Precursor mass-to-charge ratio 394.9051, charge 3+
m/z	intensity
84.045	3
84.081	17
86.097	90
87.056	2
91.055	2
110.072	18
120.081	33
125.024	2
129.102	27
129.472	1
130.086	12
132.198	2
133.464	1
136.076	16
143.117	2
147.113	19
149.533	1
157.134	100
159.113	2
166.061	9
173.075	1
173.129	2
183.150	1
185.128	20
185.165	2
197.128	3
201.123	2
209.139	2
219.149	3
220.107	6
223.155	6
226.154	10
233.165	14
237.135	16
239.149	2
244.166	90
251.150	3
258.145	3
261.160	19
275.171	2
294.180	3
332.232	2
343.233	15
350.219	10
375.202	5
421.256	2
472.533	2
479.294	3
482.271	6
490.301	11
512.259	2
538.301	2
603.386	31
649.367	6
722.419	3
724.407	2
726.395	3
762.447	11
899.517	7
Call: ALVHIFNLQK [99%]
Molecular formula: C56H91N15O13 | Theoretical neutral mass: 1181.6921 Da | Error: +1.2 ppm | Intensity explained: 65% | Neutral mass: 1181.693 Da | Residues the ladder does not order: A1-L2, F6-L8
Peaks accounted for: 84.05 [imm(Q-NH3)], 84.08 [imm(K-NH3)], 86.10 [imm(L/I)], 87.06 [imm(N)], 110.07 [imm(H)], 120.08 [imm(F)], 129.10 [y1-H2O], 130.09 [y1-NH3], 147.11 [y1], 157.13 [a2], 185.13 [b2], 209.14 [int. VH-CO], 223.16 [int. HI-CO], 233.17 [int. IF-CO], 237.14 [int. VH], 251.15 [int. HI], 258.15 [y2-NH3], 261.16 [int. IF], 275.17 [y2], 350.22 [int. LVH], 375.20 [int. IFN], 421.26 [b4], 512.26 [int. HIFN], 649.37 [y5], 762.45 [y6], 899.52 [y7]

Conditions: This one is from Verticillium dahliae JR2. Sample details: strain: JR2; material: mycelium; medium: potato dextrose medium; time: 72 h growth; extract: GFP-Trap affinity pull-down. The proteins were cleaved with trypsin. Source instrument: Q Exactive HF. Processing: isotope clusters collapsed and converted to charge 1; other peaks left as measured.